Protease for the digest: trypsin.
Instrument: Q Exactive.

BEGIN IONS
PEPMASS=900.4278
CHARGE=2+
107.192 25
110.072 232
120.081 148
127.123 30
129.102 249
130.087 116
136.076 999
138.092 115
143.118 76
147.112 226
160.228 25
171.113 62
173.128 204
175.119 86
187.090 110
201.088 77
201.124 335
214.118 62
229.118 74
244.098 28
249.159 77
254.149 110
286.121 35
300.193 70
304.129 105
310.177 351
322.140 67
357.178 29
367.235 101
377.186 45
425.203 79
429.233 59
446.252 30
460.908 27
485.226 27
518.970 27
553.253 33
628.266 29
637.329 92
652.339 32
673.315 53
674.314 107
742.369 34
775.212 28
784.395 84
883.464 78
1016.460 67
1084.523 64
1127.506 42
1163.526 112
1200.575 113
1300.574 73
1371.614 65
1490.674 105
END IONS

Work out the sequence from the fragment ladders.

Precursor m/z = 900.4278, charge = 2+, neutral mass = 1798.841 Da.

Beginning at water plus a proton (19.018), read the y ions from the C-terminus:
y1 147.112: +128.094 = K
y2 310.177: +163.065 = Y
y3 425.203: +115.026 = D
y5 673.315: +248.112 = possibly F + T
y? 1016.460: +343.145 = a gap of unknown composition
y? 1163.526: +147.066 = F
y? 1300.574: +137.048 = H
y? 1371.614: +71.040 = A
Gap from the last y ion to MH+: 428.23 = a gap of unknown composition

b ladder, starting at 1.007 for a proton, read from the N-terminus:
b2 201.124: +200.117 = possibly L/I + S, or T + V
b3 300.193: +99.069 = V
b4 429.233: +129.040 = E
b6 637.329: +208.096 = possibly A + H
b7 784.395: +147.066 = F
b8 883.464: +99.069 = V
b? 1490.674: +607.210 = a gap of unknown composition
From the final b ion to the whole peptide (MH+ minus water): 291.16 = possibly K + Y

From b 883.464, y 673.315 and the neutral mass: 244.08 = possibly D + E, or M(+15.99) + P

These singly charged ions give only part of the sequence: [gap 200.117]VEAHFV[gap 244.08][gap 248.112]DYK.

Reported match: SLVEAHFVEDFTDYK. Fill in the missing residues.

200.117: SL, 200.116 by calculation
244.08: ED, 244.070 by calculation
248.112: FT, 248.116 by calculation
Total: 1798.841 Da calculated, 1798.841 Da from the precursor.

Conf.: confident
Marked peaks: 110.07 is imm H, 120.08 is imm F, 129.10 is y1-H2O+, 130.09 is y1-NH3+, 136.08 is imm Y, 147.11 is y1+, 173.13 is a2+, 201.09 is int EA, 201.12 is b2+, 229.12 is int VE, 300.19 is b3+, 310.18 is y2+, 425.20 is y3+, 429.23 is b4+, 637.33 is b6+, 673.32 is y5+, 784.40 is b7+, 883.46 is b8+, 1016.46 is y8+, 1163.53 is y9+, 1300.57 is y10+, 1371.61 is y11+, 1490.67 is b13+